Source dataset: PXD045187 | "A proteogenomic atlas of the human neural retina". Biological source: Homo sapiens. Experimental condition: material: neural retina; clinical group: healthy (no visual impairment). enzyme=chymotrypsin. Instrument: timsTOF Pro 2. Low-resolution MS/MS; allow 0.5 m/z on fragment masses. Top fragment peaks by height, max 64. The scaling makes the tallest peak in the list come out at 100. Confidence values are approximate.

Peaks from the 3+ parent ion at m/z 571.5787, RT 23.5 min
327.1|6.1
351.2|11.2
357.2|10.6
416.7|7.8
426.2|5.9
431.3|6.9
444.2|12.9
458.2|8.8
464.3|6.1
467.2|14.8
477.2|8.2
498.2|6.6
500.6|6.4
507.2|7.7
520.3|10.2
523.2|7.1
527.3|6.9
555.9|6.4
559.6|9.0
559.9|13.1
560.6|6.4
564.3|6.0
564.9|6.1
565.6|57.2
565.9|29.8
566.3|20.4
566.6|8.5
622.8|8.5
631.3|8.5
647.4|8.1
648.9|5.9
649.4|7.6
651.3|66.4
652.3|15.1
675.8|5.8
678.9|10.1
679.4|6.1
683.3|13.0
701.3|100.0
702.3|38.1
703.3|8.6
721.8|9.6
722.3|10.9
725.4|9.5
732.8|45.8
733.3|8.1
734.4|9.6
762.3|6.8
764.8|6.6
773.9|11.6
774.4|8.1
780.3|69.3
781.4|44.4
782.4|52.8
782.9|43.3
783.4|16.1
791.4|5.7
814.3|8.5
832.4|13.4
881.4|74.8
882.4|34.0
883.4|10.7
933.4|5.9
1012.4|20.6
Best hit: DAKEQEMTEMRDVM
Reliability: confident, 99%
Other possibilities: nothing close
Molecular formula: C67H113N19O27S3; Error: -4.2 ppm; Protein: Lamin-B2 (LMNB2, Q03252); Position in protein: 354-367; Protein's organism: Homo sapiens; Measured neutral mass: 1711.714 Da; Cleavage: one end was not made by the enzyme
Ions assigned:
701.3	b6
881.4	y7
780.3	y6
651.3	y5
565.6	prec-H2O 3+
782.4	b13 2+
732.8	b12 2+
781.4	y6 iso1
702.3	b6 iso1
882.4	y7 iso1
1012.4	y8
652.3	y5 iso1
467.2	b8 2+
832.4	b7
683.3	b6-H2O
444.2	b4
351.2	b6 2+
520.3	y4
458.2	b8-H2O 2+
814.3	b7-H2O
416.7	b7 2+
762.3	y6-H2O
933.4	b8
426.2	b4-H2O